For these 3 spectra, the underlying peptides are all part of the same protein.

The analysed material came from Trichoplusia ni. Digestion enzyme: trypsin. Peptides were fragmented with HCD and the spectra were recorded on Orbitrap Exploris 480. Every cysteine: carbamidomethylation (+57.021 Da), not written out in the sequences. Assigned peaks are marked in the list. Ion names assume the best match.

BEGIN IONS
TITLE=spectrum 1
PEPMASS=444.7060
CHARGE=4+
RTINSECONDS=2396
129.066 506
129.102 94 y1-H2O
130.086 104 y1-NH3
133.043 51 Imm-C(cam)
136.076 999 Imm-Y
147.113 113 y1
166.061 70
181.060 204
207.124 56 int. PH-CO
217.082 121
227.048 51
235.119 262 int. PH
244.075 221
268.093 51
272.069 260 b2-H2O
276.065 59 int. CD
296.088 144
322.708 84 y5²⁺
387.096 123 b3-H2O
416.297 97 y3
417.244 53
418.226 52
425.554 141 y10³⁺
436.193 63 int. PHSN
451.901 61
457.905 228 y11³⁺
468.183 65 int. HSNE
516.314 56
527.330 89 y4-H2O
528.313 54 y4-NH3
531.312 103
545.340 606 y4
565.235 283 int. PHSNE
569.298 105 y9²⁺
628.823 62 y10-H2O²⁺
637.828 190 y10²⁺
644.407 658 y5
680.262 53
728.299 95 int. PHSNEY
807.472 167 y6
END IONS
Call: ECDPHSNEYVERLK - 0.99

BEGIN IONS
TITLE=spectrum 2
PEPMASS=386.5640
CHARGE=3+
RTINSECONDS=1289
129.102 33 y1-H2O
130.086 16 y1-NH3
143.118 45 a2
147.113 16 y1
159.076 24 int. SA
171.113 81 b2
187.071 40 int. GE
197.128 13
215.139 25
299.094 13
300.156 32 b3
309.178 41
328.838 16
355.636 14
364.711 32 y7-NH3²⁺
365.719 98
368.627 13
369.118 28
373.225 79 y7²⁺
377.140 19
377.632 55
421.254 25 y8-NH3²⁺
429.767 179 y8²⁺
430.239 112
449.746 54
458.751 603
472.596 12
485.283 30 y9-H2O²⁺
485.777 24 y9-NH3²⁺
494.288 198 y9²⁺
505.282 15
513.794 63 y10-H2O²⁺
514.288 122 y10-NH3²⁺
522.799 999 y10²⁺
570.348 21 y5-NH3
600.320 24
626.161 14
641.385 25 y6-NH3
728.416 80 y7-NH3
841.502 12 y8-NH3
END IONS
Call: LGEISAARGRK - 0.99

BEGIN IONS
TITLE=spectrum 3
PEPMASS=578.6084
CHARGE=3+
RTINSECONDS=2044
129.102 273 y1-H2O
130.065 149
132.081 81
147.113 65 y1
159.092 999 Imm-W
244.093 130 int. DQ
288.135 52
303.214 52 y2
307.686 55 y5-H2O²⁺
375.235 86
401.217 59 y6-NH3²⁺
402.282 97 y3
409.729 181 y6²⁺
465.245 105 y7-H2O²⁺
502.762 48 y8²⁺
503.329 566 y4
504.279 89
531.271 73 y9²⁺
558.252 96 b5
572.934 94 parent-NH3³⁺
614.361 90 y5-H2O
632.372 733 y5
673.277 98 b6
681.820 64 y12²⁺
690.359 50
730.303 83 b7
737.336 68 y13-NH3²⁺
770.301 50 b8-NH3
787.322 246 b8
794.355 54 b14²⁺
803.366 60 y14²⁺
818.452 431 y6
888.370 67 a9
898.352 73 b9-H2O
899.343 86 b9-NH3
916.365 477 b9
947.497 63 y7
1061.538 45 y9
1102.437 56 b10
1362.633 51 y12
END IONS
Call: KDQADDGGEWETVRK - 0.99

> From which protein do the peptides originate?
Eukaryotic translation initiation factor 3 subunit C (LOC113503061, A0A7E5WK01).

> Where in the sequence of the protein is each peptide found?
KDQADDGGEWETVRK (272-286), LGEISAARGRK (312-322), ECDPHSNEYVERLK (438-451).

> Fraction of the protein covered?
The peptides cover 40 of the 884 residues, i.e. 5%.